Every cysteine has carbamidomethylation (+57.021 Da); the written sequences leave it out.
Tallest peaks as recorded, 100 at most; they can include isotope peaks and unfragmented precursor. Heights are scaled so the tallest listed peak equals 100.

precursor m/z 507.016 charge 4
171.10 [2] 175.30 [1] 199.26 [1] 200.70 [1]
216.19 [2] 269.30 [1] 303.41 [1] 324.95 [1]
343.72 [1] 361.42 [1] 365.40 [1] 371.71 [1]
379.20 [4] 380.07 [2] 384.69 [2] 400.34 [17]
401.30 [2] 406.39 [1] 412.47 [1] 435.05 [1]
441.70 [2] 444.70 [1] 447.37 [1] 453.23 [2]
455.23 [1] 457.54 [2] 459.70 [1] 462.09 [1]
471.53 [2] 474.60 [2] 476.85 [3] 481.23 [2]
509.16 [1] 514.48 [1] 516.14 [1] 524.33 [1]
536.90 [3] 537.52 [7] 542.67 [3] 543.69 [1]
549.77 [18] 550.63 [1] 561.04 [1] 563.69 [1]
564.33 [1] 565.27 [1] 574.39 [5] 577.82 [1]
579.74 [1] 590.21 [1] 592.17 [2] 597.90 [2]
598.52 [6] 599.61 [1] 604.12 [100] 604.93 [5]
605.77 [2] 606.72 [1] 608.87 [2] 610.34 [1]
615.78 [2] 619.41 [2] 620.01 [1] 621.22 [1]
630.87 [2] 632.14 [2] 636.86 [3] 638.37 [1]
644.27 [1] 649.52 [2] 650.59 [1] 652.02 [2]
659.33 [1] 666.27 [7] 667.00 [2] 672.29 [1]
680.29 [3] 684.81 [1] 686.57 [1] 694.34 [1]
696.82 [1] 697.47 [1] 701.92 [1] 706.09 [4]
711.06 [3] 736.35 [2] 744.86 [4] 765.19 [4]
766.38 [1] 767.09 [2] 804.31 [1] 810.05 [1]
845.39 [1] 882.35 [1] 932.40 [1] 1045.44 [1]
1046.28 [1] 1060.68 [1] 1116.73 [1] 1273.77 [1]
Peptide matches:
1) SKYTGRGYFSLVEHPQR - almost certain, 99%
Modifications: none
Formula: C91H137N27O26
Calculated mass: 2024.0228 Da
Matched intensity: 53%
Cleavages seen: 7 of 16
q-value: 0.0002
Protein match: Ryanodine receptor 2 (Ryr2, E9Q401)
Protein positions: 3564-3580
Protein's organism: Mus musculus
Residues whose order the peaks leave open: S1-K2, T4-Y8, F9-S10, E13-H14, P15-R17
Fragment annotation: 400.34 = y3; 666.27 = y5; 549.77 = y14(3+); 604.12 = y15(3+); 216.19 = b2; 379.20 = b3; 457.54 = b8(2+); 574.39 = b10(2+); 630.87 = b11(2+); 680.29 = b12(2+); 401.30 = y3 13C

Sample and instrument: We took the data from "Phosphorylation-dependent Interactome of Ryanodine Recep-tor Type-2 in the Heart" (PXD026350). The material is from Mus musculus. Sample conditions: material: heart ventricle lysate. The protein sample was treated with trypsin for digestion. The measurements used LTQ Orbitrap Discovery as the mass spectrometer and CID for fragmentation. The fragment scans are low resolution (about ±0.5 m/z).